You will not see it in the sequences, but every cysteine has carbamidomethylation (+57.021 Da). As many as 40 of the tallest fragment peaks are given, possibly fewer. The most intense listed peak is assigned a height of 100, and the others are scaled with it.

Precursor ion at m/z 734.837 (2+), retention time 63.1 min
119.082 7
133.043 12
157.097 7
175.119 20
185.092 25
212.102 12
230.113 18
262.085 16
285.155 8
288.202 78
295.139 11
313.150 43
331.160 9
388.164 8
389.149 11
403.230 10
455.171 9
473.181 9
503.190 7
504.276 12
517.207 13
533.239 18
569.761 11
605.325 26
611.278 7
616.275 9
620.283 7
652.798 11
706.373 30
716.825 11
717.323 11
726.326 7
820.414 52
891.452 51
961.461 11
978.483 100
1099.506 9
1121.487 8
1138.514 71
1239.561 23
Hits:
1. GATTCSANTTTDIR (confident, 99%)
Mods: only the fixed ones; Formula: C56H97N19O25S; Monoisotopic mass: 1467.6624 Da; Explained intensity: 79%; Precursor neutral mass: 1467.659 Da
What each peak is: 133.043 (imm(C(cam))), 175.119 (y1), 212.102 (b3-18), 230.113 (b3), 262.085 (internal-TC), 288.202 (y2), 313.150 (b4-18), 331.160 (b4), 403.230 (y3), 473.181 (b5-18), 504.276 (y4), 569.761 (y10(2+)), 605.325 (y5), 611.278 (y11-18(2+)), 620.283 (y11(2+)), 706.373 (y6), 726.326 (prec-17(2+)), 820.414 (y7), 891.452 (y8), 961.461 (y9-17), 978.483 (y9), 1121.487 (y10-17), 1138.514 (y10), 1239.561 (y11)

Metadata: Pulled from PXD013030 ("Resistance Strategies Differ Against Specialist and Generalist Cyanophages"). Sample conditions: organism: Synechococcus; treatment: cyanophage infection. The proteins were cleaved with trypsin. Mass spectrometer Q Exactive, fragmentation HCD.